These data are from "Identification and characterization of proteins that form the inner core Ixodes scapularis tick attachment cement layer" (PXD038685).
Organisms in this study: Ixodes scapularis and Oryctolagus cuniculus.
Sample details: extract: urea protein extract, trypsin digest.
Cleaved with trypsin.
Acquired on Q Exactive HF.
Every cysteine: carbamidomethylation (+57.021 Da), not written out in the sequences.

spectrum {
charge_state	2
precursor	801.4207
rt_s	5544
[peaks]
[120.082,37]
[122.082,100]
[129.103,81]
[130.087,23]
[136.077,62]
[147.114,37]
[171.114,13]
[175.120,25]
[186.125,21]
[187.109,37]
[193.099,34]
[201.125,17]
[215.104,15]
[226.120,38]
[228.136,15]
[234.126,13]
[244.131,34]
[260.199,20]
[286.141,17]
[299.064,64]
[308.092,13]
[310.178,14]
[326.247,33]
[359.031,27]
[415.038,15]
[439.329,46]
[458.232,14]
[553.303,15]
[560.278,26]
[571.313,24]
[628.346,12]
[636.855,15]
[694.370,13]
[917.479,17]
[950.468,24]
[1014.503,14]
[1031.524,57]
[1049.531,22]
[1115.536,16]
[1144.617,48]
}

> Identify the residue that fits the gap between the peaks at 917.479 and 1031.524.
A residue mass of 114.043, that of asparagine (N), matches the observed gap of 114.045.

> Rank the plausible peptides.
DVDKLNDEWNLLK (confidence 99%)

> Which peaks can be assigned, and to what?
147.11 = y1, 260.20 = y2, 917.48 = y7, 1031.52 = y8, 1144.62 = y9, 636.86 = y10 2+, 694.37 = y11 2+, 215.10 = b2, 458.23 = b4, 571.31 = b5, 129.10 = y1-H2O, 130.09 = y1-NH3, 1014.50 = y8-NH3, 628.35 = y10-NH3 2+, 553.30 = b5-H2O, 187.11 = a2